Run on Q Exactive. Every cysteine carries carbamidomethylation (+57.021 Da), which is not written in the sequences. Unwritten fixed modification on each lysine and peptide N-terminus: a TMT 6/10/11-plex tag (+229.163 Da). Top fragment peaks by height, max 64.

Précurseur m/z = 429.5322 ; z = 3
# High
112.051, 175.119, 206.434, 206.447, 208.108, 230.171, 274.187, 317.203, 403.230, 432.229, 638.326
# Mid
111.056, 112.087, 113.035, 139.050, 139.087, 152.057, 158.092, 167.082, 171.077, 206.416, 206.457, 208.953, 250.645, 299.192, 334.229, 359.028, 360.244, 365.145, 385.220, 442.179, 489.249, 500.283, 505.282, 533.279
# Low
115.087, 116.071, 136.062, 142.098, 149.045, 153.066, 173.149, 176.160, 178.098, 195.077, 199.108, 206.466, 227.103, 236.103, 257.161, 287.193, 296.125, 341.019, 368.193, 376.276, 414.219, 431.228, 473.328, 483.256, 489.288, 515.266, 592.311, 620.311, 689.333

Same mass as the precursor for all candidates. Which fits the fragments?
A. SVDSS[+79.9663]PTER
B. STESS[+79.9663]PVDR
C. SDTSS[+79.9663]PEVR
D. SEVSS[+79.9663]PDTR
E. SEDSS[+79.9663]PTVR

Answer: C
The counts of b and y ions that match are 2 for A, 2 for B, 9 for C, 2 for D and 3 for E.

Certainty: 95%
Fragment annotation: R-17 immonium = 112.087, y1-17 = 158.092, y1 = 175.119, int PE-28 = 199.108, int PE = 227.103, tag ion = 230.171, y4^2+ = 250.645, y2-17 = 257.161, y2 = 274.187, b1 = 317.203, y3-18 = 385.220, y3 = 403.230, b2-18 = 414.219, b2 = 432.229, y4-17 = 483.256, y4 = 500.283, a3 = 505.282, b3-18 = 515.266, b3 = 533.279, a4 = 592.311, b4 = 620.311, b5-98 = 689.333